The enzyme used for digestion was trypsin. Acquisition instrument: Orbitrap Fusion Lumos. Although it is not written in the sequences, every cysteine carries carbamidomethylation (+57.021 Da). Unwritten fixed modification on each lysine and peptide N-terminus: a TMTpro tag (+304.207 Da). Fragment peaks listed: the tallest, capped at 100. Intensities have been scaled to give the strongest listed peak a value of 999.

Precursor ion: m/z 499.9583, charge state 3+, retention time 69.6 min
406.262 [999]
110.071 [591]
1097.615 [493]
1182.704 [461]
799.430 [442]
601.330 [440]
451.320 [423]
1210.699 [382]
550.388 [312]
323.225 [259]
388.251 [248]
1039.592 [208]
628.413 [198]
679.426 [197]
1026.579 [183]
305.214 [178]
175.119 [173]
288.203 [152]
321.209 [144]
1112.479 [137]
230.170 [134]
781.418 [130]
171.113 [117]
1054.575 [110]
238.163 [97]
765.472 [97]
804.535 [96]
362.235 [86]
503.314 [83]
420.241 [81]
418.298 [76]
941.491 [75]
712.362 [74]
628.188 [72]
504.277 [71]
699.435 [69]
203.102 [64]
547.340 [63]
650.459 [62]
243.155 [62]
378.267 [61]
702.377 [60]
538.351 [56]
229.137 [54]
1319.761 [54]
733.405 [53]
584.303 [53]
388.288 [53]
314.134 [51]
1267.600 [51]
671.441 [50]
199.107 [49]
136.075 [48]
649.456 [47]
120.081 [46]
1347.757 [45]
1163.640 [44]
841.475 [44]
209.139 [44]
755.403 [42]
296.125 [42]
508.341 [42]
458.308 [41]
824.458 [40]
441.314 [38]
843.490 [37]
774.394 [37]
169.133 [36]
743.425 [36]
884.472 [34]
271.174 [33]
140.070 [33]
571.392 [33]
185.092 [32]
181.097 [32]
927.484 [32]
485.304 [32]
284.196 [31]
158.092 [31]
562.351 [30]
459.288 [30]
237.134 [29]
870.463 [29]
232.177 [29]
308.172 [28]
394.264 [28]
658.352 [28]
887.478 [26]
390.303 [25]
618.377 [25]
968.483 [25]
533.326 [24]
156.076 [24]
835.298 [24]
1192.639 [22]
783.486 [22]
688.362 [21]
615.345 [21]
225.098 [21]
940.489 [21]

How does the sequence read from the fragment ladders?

In neutral form, the 3+ precursor at m/z 499.9583 has a mass of 1496.853 Da.

Beginning at water plus a proton (19.018), read the y ions from the C-terminus:
y1 175.119: +156.101 = R
y2 288.203: +113.084 = L/I
y4 504.277: +216.074 = a gap (could be D + T, or E + S, in either order)
y5 601.330: +97.053 = P
y6 702.377: +101.047 = T
y7 799.430: +97.053 = P
Delta (MH+ - last y): 698.43 = an unresolved gap

b series | from N-terminus | start H+ (1.007):
b1 406.262: +405.255 = T with the terminal +304.21
b2 503.314: +97.052 = P
b4 699.435: +196.121 = a gap (could be P + V, in either order)

These singly charged ions give only part of the sequence: TP(196.121 Da)PTP(216.074 Da)LR. Read L as L or I.

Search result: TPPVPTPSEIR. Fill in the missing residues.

- PV: calculated 196.121, observed 196.121
- SE: calculated 216.075, observed 216.074
Peptide mass: 1496.852 Da (calculated).

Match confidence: firm
What each peak is:
| m/z | ion |
|---|---|
| 158.092 | y1-NH3 |
| 175.119 | y1 |
| 271.174 | y2-NH3 |
| 288.203 | y2 |
| 296.125 | internal PSE-H2O |
| 305.214 | cleaved tag |
| 314.134 | internal PSE |
| 378.267 | a1 |
| 406.262 | b1 |
| 485.304 | b2-H2O |
| 503.314 | b2 |
| 504.277 | y4 |
| 584.303 | y5-NH3 |
| 601.330 | y5 |
| 671.441 | a4 |
| 699.435 | b4 |
| 702.377 | y6 |
| 781.418 | y7-H2O |
| 799.430 | y7 |